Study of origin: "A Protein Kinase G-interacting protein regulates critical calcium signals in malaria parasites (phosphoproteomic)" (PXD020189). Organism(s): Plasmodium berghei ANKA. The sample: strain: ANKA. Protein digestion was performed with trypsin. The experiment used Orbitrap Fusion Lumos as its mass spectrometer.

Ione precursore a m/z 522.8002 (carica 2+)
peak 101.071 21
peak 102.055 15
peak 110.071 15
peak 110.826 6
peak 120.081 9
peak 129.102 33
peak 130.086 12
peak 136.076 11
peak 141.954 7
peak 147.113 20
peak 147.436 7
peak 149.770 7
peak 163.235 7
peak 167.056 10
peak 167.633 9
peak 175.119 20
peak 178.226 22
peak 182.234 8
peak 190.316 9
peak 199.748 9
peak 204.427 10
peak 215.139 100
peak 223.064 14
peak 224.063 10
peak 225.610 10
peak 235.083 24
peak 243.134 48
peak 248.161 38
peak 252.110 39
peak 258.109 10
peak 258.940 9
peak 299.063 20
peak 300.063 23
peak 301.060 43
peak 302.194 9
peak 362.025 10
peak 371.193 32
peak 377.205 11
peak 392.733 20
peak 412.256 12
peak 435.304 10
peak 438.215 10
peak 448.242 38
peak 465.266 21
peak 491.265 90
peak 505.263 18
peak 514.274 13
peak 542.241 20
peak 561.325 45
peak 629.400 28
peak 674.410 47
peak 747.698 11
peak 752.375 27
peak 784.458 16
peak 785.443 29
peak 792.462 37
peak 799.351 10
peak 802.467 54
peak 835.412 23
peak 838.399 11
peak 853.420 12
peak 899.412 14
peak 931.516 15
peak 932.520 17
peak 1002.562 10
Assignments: a2 at 215.139 | y7 at 802.467 | b2 at 243.134 | y6 at 674.410 | y5 at 561.325 | y4 at 448.242 | y2 at 248.161 | y1-H2O at 129.102 | b3 at 371.193 | y7-NH3 at 785.443 | imm Q at 101.071 | y7-H2O++ at 392.733 | y1 at 147.113 | y8 iso1 at 932.520 | y7-H2O at 784.458 | y8 at 931.516 | imm E at 102.055 | y1-NH3 at 130.086 | y3 at 377.205
First choice: LEQLLAETK (0.99)
Elemental formula: C46H81N11O16; Monoisotopic mass: 1043.5863 Da; Matched intensity: 44%; Bonds covered: 8 of 8; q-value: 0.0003; Source protein: Chromatin remodeling protein, putative (PBANKA_0942700, A0A509AKD2); Neutral mass: 1043.586 Da